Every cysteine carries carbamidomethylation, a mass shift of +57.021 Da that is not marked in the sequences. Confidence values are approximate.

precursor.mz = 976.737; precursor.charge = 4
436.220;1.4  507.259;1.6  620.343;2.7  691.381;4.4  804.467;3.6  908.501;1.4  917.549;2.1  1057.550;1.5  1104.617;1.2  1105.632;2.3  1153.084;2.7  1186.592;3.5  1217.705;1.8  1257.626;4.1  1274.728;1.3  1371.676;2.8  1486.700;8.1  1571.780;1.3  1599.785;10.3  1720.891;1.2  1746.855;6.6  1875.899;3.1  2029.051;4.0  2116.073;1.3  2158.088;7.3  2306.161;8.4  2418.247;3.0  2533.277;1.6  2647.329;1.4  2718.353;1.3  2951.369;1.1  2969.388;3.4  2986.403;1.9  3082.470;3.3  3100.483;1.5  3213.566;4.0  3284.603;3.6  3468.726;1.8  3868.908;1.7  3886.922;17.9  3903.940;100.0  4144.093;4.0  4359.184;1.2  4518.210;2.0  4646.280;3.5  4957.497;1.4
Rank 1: YGVKPHDIFEANDLFEN[+0.9840]TNHTQVQSTLLALASMAK [0.30]; alternatively YGVKPHDIFEANDLFENTN[+0.9840]HTQVQSTLLALASMAK [0.30]; alternatively YGVKPHDIFEANDLFENTNHTQ[+0.9840]VQSTLLALASMAK [0.10]; alternatively YGVKPHDIFEANDLFENTNHTQVQ[+0.9840]STLLALASMAK [0.10]; alternatively another sequence or form [0.20]
Fragment ions (top candidate): 436.220 y4; 507.259 y5; 620.343 y6; 691.381 y7; 804.467 y8; 917.549 y9; 1057.550 b9; 1105.632 y11; 1153.084 y21++; 1186.592 b10; 1257.626 b11; 1371.676 b12; 1486.700 b13; 1599.785 b14; 1746.855 b15; 1875.899 b16; 2029.051 y19; 2158.088 y20; 2418.247 y22; 2533.277 y23; 2647.329 y24; 2718.353 y25; 2969.388 b26-H2O; 3082.470 b27-H2O; 3100.483 b27; 3213.566 b28; 3284.603 b29; 3468.726 b31; 3903.940 prec

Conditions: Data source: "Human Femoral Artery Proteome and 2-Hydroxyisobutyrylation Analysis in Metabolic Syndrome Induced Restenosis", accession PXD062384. In terms of species, the sample is from Homo sapiens. The proteins underwent trypsin digestion. The instrument in this experiment was timsTOF Pro. The software merged each recognised isotope cluster into one peak at charge 1.